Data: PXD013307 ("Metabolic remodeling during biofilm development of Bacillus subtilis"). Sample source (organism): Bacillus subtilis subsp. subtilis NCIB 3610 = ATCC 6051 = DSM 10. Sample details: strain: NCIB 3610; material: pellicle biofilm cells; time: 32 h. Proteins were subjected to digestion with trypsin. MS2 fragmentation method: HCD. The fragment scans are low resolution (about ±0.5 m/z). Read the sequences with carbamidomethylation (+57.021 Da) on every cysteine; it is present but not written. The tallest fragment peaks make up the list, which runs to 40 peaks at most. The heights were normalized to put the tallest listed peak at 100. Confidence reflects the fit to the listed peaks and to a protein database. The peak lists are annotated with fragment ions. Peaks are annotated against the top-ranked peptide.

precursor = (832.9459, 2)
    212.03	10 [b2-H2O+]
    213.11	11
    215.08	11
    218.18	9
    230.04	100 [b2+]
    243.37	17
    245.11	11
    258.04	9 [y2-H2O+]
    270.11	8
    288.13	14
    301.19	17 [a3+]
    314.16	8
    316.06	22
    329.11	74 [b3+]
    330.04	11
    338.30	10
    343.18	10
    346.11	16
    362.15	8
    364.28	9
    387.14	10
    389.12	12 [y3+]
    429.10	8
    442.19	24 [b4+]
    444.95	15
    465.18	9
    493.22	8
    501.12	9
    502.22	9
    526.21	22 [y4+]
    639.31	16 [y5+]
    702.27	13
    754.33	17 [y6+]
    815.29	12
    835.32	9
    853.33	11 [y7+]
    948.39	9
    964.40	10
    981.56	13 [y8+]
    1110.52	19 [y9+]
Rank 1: DNVILEQVDLHLEK
Probability: 99%
Modified residues: none
Elemental formula: C73H121N19O25
Monoisotopic mass: 1663.8781 Da
Explained intensity: 54%
Bonds covered: 10 of 13
Source protein: Putative ABC transporter ATP-binding protein AlbC (albC, P71009)
Taxon: Bacillus subtilis
Order not shown by the fragments: D1-N2, L12-K14